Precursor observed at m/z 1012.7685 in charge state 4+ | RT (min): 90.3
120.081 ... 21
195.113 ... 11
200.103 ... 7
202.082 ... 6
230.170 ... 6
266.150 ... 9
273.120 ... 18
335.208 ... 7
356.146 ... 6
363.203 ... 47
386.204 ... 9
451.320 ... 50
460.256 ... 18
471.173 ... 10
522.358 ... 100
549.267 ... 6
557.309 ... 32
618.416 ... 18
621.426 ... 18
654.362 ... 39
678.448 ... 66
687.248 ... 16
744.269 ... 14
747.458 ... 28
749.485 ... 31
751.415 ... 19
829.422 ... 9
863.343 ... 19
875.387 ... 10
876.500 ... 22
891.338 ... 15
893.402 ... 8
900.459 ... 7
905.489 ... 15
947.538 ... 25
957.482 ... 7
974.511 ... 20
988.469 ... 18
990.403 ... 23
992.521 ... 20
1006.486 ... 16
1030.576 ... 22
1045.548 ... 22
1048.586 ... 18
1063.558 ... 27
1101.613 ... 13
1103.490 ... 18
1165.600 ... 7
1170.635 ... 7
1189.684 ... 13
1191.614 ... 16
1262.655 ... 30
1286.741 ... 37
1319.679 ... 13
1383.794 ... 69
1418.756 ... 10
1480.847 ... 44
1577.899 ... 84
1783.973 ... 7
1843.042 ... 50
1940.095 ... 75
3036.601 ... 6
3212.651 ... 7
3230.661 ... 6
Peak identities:
451.320: y1 +K[TMTpro]
522.358: y2 +A
621.426: y3 +V
678.448: y4 +G
749.485: y5 +A
1189.684: y10
1286.741: y11 +P
1383.794: y12 +P
1480.847: y13 +P
1577.899: y14 +P
1843.042: y17 +PPA
1940.095: y18 +P
202.082: b2 +SN
273.120: b3 +A
386.204: b4 +L
549.267: b5 +Y
893.402: b8 +QDT
1006.486: b9 +L
875.387: b8-H2O
988.469: b9-H2O
195.113: internal PP
200.103: internal AQ
266.150: internal PPA
356.146: internal PEE
363.203: internal PPPA
460.256: internal PPPAP
471.173: internal PEED
557.309: internal PPPAPP
687.248: internal PEEDTD
120.081: imm. F
First choice: SNALYQDTLPEEDTDGFVIPPPAPPPPPGSAQAGVAK[TMTpro] 0.99
PTMs: a TMTpro tag on K37
Chemical formula: C176[13C]7H280N42[15N]2O59
Calculated monoisotopic mass: 4047.0438 Da
Error: +0.3 ppm
Explained intensity: 63%
Backbone bonds with an ion: 18 of 36
Precursor neutral mass: 4047.045 Da
Order taken from the database: S1-N2, Q6-T8, P10-I19, P21-A23, P28-Q32

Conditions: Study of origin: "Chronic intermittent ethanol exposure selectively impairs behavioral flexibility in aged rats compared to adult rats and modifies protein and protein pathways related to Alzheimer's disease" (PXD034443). Organism of origin: Rattus norvegicus. The digesting enzyme was trypsin. Instrument of acquisition: Q Exactive HF.